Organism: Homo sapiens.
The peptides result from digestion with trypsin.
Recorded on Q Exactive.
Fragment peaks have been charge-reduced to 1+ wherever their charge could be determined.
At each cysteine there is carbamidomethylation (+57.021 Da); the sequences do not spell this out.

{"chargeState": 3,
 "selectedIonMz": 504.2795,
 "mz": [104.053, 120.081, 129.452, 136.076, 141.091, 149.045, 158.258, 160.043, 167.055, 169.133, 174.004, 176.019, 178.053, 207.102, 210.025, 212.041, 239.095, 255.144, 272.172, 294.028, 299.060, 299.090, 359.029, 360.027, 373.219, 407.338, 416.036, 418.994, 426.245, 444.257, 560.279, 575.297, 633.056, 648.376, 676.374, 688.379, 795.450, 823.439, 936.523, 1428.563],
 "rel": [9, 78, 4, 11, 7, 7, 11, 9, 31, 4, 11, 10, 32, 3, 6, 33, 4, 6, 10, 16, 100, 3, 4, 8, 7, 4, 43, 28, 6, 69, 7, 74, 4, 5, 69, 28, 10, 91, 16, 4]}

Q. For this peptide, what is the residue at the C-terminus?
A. Residue: arginine (R).

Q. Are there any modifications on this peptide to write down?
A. Nope.

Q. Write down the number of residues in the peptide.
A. The peptide has 13 residues.

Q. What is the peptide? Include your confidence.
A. RVVYSAFLMATPR
Confidence: very high

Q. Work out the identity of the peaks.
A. 823.439 is b(7), 120.081 is b(2)-NH3++, 575.297 is y(5), 444.257 is y(4), 676.374 is b(6), 688.379 is y(6), 936.523 is b(8), 136.076 is immonium Y, 795.450 is a(7), 272.172 is y(2), 104.053 is immonium M, 373.219 is y(3), 426.245 is y(4)-H2O, 255.144 is y(2)-NH3

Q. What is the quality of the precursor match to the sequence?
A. We calculate m/z 504.2781, so the error is +2.7 ppm.

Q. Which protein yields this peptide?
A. 116 kDa U5 small nuclear ribonucleoprotein component (EFTUD2, Q15029), residues 814 to 826.

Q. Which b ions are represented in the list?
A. b6, b7 and b8.

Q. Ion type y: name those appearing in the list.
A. y2, y3, y4, y5 and y6.